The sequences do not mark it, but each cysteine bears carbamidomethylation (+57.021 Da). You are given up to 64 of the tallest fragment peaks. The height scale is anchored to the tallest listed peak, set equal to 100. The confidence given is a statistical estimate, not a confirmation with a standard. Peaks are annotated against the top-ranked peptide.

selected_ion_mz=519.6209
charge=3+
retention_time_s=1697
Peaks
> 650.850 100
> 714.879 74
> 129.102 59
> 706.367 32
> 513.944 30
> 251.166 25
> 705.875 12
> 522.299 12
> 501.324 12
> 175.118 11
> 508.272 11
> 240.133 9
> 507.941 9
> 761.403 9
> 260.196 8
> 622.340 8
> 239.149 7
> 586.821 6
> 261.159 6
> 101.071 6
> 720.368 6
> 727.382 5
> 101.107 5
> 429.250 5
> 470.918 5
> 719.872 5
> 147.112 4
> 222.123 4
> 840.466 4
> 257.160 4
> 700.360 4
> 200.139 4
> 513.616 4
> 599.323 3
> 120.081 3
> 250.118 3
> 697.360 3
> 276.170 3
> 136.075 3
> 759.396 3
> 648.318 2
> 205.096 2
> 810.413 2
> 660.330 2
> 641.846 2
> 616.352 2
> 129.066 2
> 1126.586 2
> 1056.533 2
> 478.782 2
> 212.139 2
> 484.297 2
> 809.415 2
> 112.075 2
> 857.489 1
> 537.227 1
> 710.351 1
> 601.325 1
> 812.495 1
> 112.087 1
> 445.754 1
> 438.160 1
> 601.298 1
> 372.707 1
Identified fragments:
y12++: 650.850
y13++: 714.879
y13-NH3++: 706.367
precursor-NH3+++: 513.944
y4++: 251.166
y13-H2O++: 705.875
y9++: 522.299
y4+: 501.324
y1+: 175.118
b2-NH3+: 240.133
y11++: 622.340
b2-H2O+: 239.149
y10++: 586.821
imm Q: 101.071
y6-NH3+: 727.382
a1+: 101.107
y7++: 429.250
y7-NH3+: 840.466
b2+: 257.160
b7+: 700.360
precursor-H2O+++: 513.616
y5-NH3+: 599.323
b2-H2O++: 120.081
y12-H2O++: 641.846
y5+: 616.352
int GA: 129.066
b10+: 1056.533
y8++: 478.782
y4-NH3+: 484.297
y7+: 857.489
imm R-NH3: 112.087
b6+: 601.298
y6++: 372.707
Possible peptides:
- KQGAESVLQN[Deamidated]GLRR (firm, 99%)
Molecular formula: C64H113N23O22; Mass error: -1.4 ppm; Share of listed intensity explained: 71%; Bond coverage: 11 of 13; Protein match: Sodium-coupled monocarboxylate transporter 2 (SLC5A12, Q1EHB4); Taxon: Homo sapiens; Order not shown by the fragments: G11-R13

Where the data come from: Sample: Homo sapiens. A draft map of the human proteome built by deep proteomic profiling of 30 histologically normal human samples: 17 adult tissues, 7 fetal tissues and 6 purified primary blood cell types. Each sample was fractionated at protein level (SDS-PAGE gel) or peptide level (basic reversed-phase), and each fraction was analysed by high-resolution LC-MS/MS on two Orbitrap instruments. The protease here was trypsin. Fragmentation mode: HCD.